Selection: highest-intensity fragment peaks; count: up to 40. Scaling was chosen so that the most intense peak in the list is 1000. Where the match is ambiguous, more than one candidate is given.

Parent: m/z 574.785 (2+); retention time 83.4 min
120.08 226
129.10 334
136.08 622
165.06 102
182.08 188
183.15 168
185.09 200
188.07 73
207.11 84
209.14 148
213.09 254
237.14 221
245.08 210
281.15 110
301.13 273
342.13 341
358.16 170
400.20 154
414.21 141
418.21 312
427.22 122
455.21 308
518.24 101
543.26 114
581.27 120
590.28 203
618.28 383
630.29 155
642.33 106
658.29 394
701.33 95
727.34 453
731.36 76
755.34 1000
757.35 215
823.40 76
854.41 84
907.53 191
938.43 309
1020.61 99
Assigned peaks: 136.08 (imm(Y)), 182.08 (y1), 183.15 (a2), 281.15 (y2), 342.13 (int(PDE)), 358.16 (int(DEI)), 400.20 (y3-18), 414.21 (int(IYH)), 418.21 (y3), 427.22 (a4), 455.21 (b4), 518.24 (y8^2), 543.26 (int(EIYH)), 581.27 (y4), 618.28 (int(PDEIY)), 731.36 (b6), 755.34 (int(PDEIYH)), 823.40 (y6), 938.43 (y7)
Candidate: LPDEIYHVY 99%
Chemical formula: C55H77N11O16; Explained intensity: 54%; Bond coverage: 8 of 8; Organism: Homo sapiens; Measured neutral mass: 1147.555 Da

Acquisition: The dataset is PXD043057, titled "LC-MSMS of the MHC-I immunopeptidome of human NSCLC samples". Sample: Homo sapiens. Experimental condition: material: lung tumor tissue; clinical group: non-small cell lung carcinoma; extract: MHC class I immunoprecipitation (W6/32), eluted peptides. The peptides were not produced by a protease digestion step. For these measurements the instrument was orbitrap.